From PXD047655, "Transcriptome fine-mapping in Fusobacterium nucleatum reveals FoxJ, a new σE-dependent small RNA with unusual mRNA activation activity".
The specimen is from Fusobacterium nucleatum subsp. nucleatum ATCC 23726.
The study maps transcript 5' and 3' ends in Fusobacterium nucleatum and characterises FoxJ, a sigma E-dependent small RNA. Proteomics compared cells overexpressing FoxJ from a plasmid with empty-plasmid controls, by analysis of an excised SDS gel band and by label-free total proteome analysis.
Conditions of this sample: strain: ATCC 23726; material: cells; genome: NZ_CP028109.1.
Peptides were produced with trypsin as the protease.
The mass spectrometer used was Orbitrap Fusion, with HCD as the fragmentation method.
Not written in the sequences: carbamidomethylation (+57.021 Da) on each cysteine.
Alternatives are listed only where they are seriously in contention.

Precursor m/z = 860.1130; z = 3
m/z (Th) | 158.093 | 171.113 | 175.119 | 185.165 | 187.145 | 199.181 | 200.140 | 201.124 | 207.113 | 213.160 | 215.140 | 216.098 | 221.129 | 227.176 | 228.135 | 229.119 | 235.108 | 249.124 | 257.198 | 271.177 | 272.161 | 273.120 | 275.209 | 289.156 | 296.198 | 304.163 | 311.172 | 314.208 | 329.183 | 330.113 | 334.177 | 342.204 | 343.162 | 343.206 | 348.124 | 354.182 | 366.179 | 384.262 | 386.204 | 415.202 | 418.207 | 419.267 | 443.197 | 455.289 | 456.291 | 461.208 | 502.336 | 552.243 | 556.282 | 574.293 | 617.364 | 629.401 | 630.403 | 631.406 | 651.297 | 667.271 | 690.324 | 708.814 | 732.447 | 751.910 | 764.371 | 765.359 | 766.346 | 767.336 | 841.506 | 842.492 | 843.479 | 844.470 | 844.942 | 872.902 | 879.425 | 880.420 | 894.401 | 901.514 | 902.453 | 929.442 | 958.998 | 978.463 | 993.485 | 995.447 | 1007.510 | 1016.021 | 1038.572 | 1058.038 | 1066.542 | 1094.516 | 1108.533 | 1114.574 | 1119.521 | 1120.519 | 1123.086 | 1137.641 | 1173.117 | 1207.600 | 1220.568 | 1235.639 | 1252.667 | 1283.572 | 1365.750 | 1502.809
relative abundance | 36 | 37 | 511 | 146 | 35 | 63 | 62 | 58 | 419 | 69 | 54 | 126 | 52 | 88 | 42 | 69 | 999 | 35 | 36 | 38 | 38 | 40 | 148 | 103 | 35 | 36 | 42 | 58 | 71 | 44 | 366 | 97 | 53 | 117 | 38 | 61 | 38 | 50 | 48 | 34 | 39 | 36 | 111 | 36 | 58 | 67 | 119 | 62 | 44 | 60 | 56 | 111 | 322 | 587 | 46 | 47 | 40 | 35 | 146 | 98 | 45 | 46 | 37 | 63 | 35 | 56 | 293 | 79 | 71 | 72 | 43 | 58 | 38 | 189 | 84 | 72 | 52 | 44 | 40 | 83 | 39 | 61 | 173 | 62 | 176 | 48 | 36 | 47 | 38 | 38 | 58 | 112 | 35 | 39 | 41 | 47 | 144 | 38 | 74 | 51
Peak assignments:
y2 +KK: 275.209
y4 +NI: 502.336
y5 +D: 617.364
y8 +GNL: 901.514
y9 +H: 1038.572
y10 +V: 1137.641
y11 +D: 1252.667
y12 +L: 1365.750
y13 +H: 1502.809
y13++: 751.910
y15++ +AD: 844.942
y16++ +D: 902.453
y17++ +I: 958.998
y18++ +N: 1016.021
y19++ +T: 1066.542
y20++ +I: 1123.086
b2 +YA: 235.108
b3 +V: 334.177
y2-H2O: 257.198
y11-NH3: 1235.639
y18-NH3++: 1007.510
y19-NH3++: 1058.038
y20-NH3++: 1114.574
a2: 207.113
int. VIT-H2O: 296.198
int. ITN-H2O: 311.172
int. VIT: 314.208
int. ITN: 329.183
int. NID: 343.162
int. DHL: 366.179
Best candidate: YAVITNIDADHLDVHGNLDNIKK
Confidence in the match: confident
Elemental formula: C113H180N32O37
Calculated monoisotopic mass: 2577.3187 Da
Mass error: -0.6 ppm
Intensity explained: 42%
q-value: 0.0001
Protein's organism: Fusobacterium nucleatum
Order not fixed by the main ion series: Y1-A2, A9-D10, G16-L18, N20-I21